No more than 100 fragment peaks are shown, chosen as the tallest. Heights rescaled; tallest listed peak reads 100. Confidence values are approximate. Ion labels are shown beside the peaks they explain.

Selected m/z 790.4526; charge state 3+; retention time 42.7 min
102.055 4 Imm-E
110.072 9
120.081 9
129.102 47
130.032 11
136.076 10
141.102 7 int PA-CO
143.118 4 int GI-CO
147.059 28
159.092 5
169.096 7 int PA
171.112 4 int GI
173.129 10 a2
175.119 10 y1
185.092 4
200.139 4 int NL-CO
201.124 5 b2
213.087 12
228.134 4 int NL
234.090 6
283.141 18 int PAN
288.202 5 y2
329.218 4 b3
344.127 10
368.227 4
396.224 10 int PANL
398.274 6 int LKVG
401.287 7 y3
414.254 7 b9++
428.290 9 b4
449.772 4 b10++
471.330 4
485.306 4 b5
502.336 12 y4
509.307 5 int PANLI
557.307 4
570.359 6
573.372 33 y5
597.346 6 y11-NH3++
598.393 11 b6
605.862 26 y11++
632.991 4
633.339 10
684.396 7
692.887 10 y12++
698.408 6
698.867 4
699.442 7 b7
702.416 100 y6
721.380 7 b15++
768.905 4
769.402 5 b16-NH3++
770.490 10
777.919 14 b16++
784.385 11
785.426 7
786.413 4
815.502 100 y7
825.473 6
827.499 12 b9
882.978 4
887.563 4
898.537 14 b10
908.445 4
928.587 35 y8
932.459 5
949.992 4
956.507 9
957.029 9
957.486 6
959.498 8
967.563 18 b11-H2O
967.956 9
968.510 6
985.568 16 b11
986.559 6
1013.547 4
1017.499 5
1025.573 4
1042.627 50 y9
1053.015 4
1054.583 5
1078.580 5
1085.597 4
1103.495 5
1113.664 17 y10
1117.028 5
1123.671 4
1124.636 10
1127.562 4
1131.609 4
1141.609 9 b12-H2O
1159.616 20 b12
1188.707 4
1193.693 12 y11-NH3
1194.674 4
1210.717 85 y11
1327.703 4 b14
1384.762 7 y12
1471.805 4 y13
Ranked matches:
* SLKVGITAGASC[+71.0371]PANLIEATILR [90%]
PTMs: propionamide on C12
Calculated monoisotopic mass: 2368.3148 Da
Bonds covered: 20 of 22
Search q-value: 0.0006
From protein: 4-hydroxy-3-methylbut-2-enyl diphosphate reductase (ispH, B2UM22)
Location: 371-393
Species: Akkermansia muciniphila
Observed mass: 2368.336 Da
Order not shown by the fragments: S1-L2, A8-G9

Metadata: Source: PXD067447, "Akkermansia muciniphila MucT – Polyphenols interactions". The sample was prepared from Akkermansia muciniphila ATCC BAA-835. Conditions of this sample: strain: MucT (ATCC BAA-835); material: cells; medium: basal medium; treatment: vehicle control; time: 12 h. Proteins were cut into peptides with trypsin. Acquisition: HCD on Orbitrap Exploris 480.